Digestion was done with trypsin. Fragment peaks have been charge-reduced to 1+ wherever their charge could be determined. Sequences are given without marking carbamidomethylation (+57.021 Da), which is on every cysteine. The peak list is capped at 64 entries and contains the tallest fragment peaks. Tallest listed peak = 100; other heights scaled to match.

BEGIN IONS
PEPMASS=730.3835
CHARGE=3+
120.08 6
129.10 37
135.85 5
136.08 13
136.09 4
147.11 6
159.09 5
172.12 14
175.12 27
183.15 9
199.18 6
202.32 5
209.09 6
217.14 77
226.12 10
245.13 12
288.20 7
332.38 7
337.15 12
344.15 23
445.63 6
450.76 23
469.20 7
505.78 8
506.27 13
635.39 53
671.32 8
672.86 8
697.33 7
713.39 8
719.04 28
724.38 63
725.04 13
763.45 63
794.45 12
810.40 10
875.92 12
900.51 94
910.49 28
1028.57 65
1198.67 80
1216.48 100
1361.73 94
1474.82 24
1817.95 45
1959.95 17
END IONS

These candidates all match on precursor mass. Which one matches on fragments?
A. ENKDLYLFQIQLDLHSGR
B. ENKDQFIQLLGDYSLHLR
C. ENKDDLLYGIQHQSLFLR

The answer is ENKDDLLYGIQHQSLFLR, option C.

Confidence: 99%
Fragment annotation: 120.08 [Imm-F], 136.08 [Imm-Y], 175.12 [y1], 288.20 [y2], 344.15 [int. DDL], 450.76 [y7^2], 469.20 [b4-H2O], 505.78 [y8-H2O^2], 506.27 [y8-NH3^2], 635.39 [y5], 672.86 [y11-NH3^2], 697.33 [b6-H2O], 724.38 [p-H2O^3], 763.45 [y6], 794.45 [y13^2], 810.40 [b7-H2O], 900.51 [y7], 1028.57 [y8], 1198.67 [y10], 1361.73 [y11], 1474.82 [y12], 1817.95 [y15]